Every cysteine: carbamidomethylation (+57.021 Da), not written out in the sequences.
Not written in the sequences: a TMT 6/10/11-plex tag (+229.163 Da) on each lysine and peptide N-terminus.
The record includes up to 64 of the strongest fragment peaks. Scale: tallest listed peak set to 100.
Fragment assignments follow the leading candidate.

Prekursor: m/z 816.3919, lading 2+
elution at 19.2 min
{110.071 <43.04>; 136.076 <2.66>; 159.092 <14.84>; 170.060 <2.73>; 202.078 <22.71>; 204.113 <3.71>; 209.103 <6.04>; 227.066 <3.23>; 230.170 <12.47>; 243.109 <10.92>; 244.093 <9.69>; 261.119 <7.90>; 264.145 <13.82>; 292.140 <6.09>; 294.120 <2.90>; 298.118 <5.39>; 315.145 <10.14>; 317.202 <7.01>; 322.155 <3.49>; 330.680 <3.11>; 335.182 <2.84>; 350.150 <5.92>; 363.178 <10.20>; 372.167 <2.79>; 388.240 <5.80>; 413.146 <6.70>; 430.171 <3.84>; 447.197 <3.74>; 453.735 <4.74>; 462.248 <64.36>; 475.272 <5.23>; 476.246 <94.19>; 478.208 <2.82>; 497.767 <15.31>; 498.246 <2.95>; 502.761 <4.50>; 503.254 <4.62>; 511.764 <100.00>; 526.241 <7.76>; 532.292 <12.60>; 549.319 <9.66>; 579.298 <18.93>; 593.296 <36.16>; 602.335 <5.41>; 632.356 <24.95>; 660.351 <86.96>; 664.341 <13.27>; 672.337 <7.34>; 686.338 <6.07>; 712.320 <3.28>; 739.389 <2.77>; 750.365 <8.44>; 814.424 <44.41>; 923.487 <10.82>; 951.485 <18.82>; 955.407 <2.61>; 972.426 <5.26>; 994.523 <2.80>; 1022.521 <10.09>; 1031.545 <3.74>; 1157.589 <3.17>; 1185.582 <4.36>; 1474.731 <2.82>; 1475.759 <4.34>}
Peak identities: y2 at 261.119, y3 at 447.197, y8 at 972.426, b1 at 317.202, b2 at 388.240, b3 at 475.272, b4 at 532.292, b5 at 660.351, b7 at 814.424, b8 at 951.485, b8^2+ at 476.246, b9 at 1022.521, b9^2+ at 511.764, b10 at 1185.582, b10^2+ at 593.296, b11^2+ at 686.338, b12^2+ at 750.365, y2-18 at 243.109, y2-17 at 244.093, y3-17 at 430.171, y8-17 at 955.407, y8-17^2+ at 478.208, b6-18 at 739.389, b9-18^2+ at 502.761, b9-17^2+ at 503.254, a5 at 632.356, a8 at 923.487, a9 at 994.523, a10 at 1157.589, internal-HA at 209.103, internal-PGH at 292.140, internal-WQ at 315.145, internal-YW-28 at 322.155, internal-YW at 350.150, internal-PGHA at 363.178, internal-HAY at 372.167, internal-PGHAY at 526.241, internal-PGHAYW at 712.320, immonium H at 110.071, immonium Y at 136.076, immonium W at 159.092, cleaved tag at 230.170
Top candidate: SASGQPGHAYWQN [99%]
Molecular formula: C69[13C]4H103N20[15N]O22
Calculated monoisotopic mass: 1630.7691 Da
Precursor error: +0.1 ppm
Explained intensity: 75%
Cleavages seen: 11 of 12
Termini: one end was not made by the enzyme

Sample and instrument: Sampled organism(s): Chryseobacterium sp. P567. Experimental condition: strain: WX1; material: cells; time: 24 h; medium: doxycycline degradation medium. Cleaved with trypsin. For these measurements the instrument was Orbitrap Exploris 480 and fragmentation was done by HCD.